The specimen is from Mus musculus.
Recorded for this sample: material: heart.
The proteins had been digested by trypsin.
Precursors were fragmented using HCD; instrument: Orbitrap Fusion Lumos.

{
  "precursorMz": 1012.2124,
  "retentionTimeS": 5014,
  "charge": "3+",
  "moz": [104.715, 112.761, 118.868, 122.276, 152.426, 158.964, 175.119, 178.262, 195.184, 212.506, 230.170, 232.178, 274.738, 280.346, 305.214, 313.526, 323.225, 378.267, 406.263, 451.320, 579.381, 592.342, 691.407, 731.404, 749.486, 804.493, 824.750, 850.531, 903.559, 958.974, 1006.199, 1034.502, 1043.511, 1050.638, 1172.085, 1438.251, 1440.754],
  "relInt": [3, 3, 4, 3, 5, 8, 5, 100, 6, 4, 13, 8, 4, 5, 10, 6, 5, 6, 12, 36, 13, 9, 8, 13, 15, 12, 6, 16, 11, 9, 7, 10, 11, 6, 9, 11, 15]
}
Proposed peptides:
  [TMTpro]-TWVLVTDRADSC[Carbamidomethyl]EFTVTGLQK[TMTpro]: 0.99
Calculated mass: 3033.6091 Da
Intensity explained: 48%
Bond coverage: 13 of 20
Protein match: Titin (Ttn, A2ASS6)
Protein positions: 14924-14944
Protein's organism: Mus musculus
Precursor neutral mass: 3033.615 Da
Peak annotations: 451.320 -> y1 | 850.531 -> y5 | 749.486 -> y4 | 731.404 -> b10^2 | 579.381 -> y2 | 406.263 -> b1 | 804.493 -> b4 | 903.559 -> b5 | 1043.511 -> b15^2 | 305.214 -> intact tag | 1034.502 -> b15-H2O^2 | 592.342 -> b2 | 1172.085 -> b18^2 | 691.407 -> b3 | 1006.199 -> parent-H2O^3 | 378.267 -> a1 | 1050.638 -> y7